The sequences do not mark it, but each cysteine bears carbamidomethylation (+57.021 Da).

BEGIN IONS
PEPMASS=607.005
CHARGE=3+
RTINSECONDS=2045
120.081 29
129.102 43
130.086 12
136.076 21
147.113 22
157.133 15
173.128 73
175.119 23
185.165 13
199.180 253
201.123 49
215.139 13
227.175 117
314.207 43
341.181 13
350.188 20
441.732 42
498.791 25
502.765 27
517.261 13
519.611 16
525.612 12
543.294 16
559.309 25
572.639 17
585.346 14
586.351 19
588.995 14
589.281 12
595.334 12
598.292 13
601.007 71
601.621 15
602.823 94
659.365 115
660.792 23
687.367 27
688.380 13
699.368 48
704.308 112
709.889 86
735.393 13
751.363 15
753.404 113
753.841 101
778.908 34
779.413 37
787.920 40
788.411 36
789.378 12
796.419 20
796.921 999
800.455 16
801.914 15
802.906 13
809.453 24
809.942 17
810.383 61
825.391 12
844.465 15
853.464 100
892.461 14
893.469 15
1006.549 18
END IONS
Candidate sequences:
  LLSSTLSLSSNRSLGQR [99%]
Monoisotopic mass: 1817.9959 Da; Backbone bonds with an ion: 9 of 16
Fragment matches:
796.921: y15^2
199.180: a2
227.175: b2
659.365: y12^2
753.404: y14^2
853.464: y16^2
602.823: y11^2
709.889: y13^2
173.128: int LS-CO
601.007: precursor-H2O^3
201.123: int LS
314.207: b3
787.920: y15-H2O^2
788.411: y15-NH3^2
502.765: y9^2
559.309: y10^2
175.119: y1
543.294: y5-NH3
844.465: y16-H2O^2
215.139: int TL

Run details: Recorded for this sample: run type: standard. Precursors were fragmented using HCD. The peptides are synthetic standards.